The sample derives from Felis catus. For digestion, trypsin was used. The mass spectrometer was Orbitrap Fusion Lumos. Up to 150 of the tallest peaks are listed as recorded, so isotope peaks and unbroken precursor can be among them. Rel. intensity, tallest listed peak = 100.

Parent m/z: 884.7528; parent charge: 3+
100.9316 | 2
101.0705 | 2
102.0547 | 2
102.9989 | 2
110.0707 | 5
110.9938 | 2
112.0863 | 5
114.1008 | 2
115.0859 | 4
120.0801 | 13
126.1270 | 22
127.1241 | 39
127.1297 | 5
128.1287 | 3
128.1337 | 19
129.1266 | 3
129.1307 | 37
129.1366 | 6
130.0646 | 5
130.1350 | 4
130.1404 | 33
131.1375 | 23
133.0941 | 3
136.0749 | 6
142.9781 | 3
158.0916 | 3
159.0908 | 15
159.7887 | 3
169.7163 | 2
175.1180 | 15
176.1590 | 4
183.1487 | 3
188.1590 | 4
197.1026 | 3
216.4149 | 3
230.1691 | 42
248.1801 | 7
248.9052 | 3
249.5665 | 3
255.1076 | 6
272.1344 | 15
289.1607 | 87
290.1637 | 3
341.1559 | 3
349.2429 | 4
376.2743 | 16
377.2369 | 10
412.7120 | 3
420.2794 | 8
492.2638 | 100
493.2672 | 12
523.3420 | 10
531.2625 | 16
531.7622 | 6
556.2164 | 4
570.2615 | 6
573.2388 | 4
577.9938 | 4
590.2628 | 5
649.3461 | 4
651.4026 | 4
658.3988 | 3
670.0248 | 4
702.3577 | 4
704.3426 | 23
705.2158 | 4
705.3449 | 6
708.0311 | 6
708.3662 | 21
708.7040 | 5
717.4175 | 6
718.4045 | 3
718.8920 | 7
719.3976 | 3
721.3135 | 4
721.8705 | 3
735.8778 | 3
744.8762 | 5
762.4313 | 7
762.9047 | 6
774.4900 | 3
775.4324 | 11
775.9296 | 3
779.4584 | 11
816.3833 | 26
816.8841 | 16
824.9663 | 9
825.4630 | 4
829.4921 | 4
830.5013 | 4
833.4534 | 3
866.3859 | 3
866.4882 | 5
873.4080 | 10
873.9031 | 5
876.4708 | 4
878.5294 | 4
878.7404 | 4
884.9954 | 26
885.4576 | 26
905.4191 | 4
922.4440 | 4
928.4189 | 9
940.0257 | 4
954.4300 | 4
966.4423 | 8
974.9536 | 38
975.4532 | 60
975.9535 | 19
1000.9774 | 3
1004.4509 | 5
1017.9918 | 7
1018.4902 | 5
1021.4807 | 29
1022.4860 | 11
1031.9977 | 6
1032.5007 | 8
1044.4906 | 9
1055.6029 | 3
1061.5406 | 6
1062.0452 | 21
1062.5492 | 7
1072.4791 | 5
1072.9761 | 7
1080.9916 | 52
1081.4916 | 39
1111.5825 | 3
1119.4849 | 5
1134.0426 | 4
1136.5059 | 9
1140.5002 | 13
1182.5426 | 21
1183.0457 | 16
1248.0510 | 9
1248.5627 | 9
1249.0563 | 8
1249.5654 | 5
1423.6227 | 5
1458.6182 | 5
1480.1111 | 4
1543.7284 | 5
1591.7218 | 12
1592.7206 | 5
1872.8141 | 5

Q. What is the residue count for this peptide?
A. It contains 21 residues.

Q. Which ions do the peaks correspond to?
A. y1 +R = 175.1180, y2 +N = 289.1607, y4 +WD = 590.2628, y8 = 1021.4807, y9 +D = 1136.5059, y11 +TW = 1423.6227, y13 +PA = 1591.7218, y17++ = 974.9536, y19++ +PD = 1080.9916, b1 +[TMT6plex]-F = 377.2369, b2 +D = 492.2638, b4 +PD = 704.3426, b7 +GSG = 905.4191, b8++ +R = 531.2625, b13++ = 816.3833, b14++ +N = 873.4080, b16++ +FG = 975.4532, b17++ +I = 1031.9977, b19++ +WD = 1182.5426, y1-NH3 = 158.0916, y2-NH3 = 272.1344, y4-NH3 = 573.2388, y8-NH3 = 1004.4509, y9-NH3 = 1119.4849, y19-NH3++ = 1072.4791, b8-NH3 = 1044.4906, b16-H2O++ = 966.4423, a1 = 349.2429, p-H2O+++ = 878.7404, internal PDGSGR = 570.2615, R-NH3 immonium = 112.0863, F immonium = 120.0801, W immonium = 159.0908, intact tag = 230.1691, tag reporter = 126.1270, tag reporter = 127.1241, tag reporter = 127.1297, tag reporter = 128.1287, tag reporter = 128.1337, tag reporter = 129.1266, tag reporter = 129.1307, tag reporter = 129.1366, tag reporter = 130.1350, tag reporter = 130.1404, tag reporter = 131.1375, y2 isotope = 290.1637, b2 isotope = 493.2672, b8++ isotope = 531.7622, b4 isotope = 705.3449, b13++ isotope = 816.8841, b14++ isotope = 873.9031, b16++ isotope = 975.9535, y8 isotope = 1022.4860, b17++ isotope = 1032.5007, y19-NH3++ isotope = 1072.9761, y19++ isotope = 1081.4916, b19++ isotope = 1183.0457, y13 isotope = 1592.7206

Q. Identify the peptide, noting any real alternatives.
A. [TMT6plex]-FDPDGSGRPATWDNFGIWDNR
Posterior probability: 99%

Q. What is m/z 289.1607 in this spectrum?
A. m/z: 289.1607 | Ion: y2 | Description: the last 2 residues (NR), charge 1+

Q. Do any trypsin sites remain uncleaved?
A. None.

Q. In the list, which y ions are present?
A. y1, y2, y4, y8, y9, y11, y13, y17 and y19.

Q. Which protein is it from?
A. PPM-type phosphatase domain-containing protein (PPM1K, A0ABI7ZDR5), residues 50 to 70.